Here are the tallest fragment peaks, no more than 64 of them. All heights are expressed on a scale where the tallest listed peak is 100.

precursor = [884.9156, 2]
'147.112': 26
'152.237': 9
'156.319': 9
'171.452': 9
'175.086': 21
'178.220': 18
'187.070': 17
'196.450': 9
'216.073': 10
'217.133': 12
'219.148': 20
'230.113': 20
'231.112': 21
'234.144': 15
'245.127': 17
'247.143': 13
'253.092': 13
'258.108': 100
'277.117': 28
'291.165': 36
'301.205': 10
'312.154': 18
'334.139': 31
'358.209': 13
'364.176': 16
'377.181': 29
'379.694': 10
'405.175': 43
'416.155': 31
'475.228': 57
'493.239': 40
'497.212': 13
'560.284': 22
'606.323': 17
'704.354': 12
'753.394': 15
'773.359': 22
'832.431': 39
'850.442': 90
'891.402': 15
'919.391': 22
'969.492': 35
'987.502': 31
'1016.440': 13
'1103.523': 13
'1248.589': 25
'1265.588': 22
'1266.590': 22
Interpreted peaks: y1 (147.112), GE internal (187.070), PF-28 internal (217.133), FV-28 internal (219.148), a3 (230.113), y2 (234.144), PF internal (245.127), FV internal (247.143), DH internal (253.092), b3 (258.108), EF internal (277.117), y3 (291.165), GEF internal (334.139), PFL internal (358.209), a4 (377.181), b4 (405.175), YDH internal (416.155), y4-18 (475.228), y4 (493.239), DHPF internal (497.212), PFLW(ox) internal (560.284), y5 (606.323), y6 (753.394), y7-18 (832.431), y7 (850.442), a8 (891.402), b8 (919.391), y8-18 (969.492), y8 (987.502), b9 (1016.440), y10 (1265.588), y10 isotope (1266.590)
Matches:
#1 AGEFVYDHPFLW(ox)GSK [high]
Mods: oxidation on W12; Error: -5.1 ppm; Cleavages seen: 11 of 14; From protein: cytochrome-c oxidase (Fjoh_2537, A5FGW0); Location: 573-587; Neutral mass: 1767.817 Da; Order not fixed by the main ion series: A1-E3, Y6-D7

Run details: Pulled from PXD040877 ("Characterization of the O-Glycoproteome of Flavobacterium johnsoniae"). Biological source: Flavobacterium johnsoniae UW101. Proteins were proteolysed with trypsin. Mass spectrometer: Orbitrap Fusion Lumos.